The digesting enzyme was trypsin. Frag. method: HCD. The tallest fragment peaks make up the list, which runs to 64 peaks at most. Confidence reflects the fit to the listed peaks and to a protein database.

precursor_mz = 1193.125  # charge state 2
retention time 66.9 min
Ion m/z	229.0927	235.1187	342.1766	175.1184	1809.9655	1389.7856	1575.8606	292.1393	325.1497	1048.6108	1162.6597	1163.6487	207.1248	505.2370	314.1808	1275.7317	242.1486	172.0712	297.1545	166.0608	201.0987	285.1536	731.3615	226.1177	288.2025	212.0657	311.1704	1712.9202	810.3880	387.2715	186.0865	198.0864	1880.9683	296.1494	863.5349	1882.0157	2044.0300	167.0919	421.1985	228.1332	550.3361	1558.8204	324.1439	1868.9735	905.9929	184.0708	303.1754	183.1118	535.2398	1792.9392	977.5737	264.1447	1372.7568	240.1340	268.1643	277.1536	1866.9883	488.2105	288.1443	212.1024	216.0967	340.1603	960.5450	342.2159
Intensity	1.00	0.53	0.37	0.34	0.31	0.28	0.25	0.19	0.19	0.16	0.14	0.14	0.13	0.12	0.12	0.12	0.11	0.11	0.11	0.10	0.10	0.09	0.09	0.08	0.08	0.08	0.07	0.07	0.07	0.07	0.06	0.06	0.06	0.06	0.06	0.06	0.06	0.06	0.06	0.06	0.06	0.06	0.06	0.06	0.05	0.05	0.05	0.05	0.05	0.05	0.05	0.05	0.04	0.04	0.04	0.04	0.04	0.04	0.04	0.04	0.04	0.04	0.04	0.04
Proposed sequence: (+57.02)-NGIYAPHWNINANSLLYVIR (prob. 0.90)
Mods: carbamidomethylation on the N-terminus
Chemical formula: C110H165N31O29
Calculated mass: 2384.2389 Da
Share of listed intensity explained: 74%
Observed mass: 2384.235 Da
Ions assigned: b1 = 172.0712, y1 = 175.1184, int NA = 186.0865, a2 = 201.0987, int PH-CO = 207.1248, b2-NH3 = 212.0657, int NI = 228.1332, b2 = 229.0927, int PH = 235.1187, int IY = 277.1536, y2 = 288.2025, int HW-CO = 296.1494, a3 = 314.1808, int HW = 324.1439, b3-NH3 = 325.1497, b3 = 342.1766, y3 = 387.2715, int PHW = 421.1985, b4-NH3 = 488.2105, b4 = 505.2370, int PHWN = 535.2398, y4 = 550.3361, b7 = 810.3880, y7 = 863.5349, y8-NH3 = 960.5450, y8 = 977.5737, y9 = 1048.6108, y10 = 1162.6597, y11 = 1275.7317, y12-NH3 = 1372.7568, y12 = 1389.7856, y13-NH3 = 1558.8204, y13 = 1575.8606, y14 = 1712.9202, y15-NH3 = 1792.9392, y15 = 1809.9655